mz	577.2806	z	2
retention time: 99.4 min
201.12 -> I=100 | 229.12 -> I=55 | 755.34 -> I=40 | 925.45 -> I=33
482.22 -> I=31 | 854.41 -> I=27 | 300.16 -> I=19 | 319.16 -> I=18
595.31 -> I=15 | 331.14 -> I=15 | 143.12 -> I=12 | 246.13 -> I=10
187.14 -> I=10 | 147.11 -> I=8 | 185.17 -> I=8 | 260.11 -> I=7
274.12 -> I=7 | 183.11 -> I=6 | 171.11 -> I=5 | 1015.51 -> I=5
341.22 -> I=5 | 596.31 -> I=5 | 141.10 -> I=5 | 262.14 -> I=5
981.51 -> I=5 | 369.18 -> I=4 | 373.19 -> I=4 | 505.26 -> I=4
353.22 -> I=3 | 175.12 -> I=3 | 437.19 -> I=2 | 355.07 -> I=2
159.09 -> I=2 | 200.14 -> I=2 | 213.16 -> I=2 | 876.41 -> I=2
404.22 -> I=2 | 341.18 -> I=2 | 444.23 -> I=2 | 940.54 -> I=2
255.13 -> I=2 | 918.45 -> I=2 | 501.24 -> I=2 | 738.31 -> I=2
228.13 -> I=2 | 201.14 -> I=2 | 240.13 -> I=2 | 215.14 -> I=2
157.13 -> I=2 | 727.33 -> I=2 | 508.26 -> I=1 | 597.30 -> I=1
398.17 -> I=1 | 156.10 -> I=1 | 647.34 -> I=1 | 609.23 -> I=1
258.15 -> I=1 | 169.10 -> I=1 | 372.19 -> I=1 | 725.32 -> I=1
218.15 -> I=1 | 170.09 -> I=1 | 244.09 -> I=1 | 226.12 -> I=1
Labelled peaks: 147.11 y1 | 262.14 y2 | 319.16 y3 | 482.22 y4 | 595.31 y5 | 755.34 y6 | 854.41 y7 | 925.45 y8 | 229.12 b2 | 300.16 b3 | 738.31 y6-NH3 | 201.12 a2 | 143.12 int. AV-CO | 171.11 int. AV | 246.13 int. C(cam)I-CO | 260.11 int. VC(cam) | 274.12 int. C(cam)I | 331.14 int. AVC(cam) | 437.19 int. C(cam)IY | 444.23 int. LAVC(cam)
Leading candidate: DLAVC(cam)IYGDK [99%]
Chemical formula: C50H80N12O17S | Calculated monoisotopic mass: 1152.5485 Da | Matched intensity: 78% | Bond coverage: 8 of 9 | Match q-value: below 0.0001 | Measured neutral mass: 1152.547 Da | Order taken from the database: D1-L2

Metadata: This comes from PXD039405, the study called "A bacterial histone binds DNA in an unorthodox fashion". Recorded for this sample: organism: Bdellovibrio bacteriovorus; material: cells; extract: whole cell extract; method: Q Exactive, HCD, 120 min gradient. Digestion protease: trypsin. Method used for fragmentation: HCD.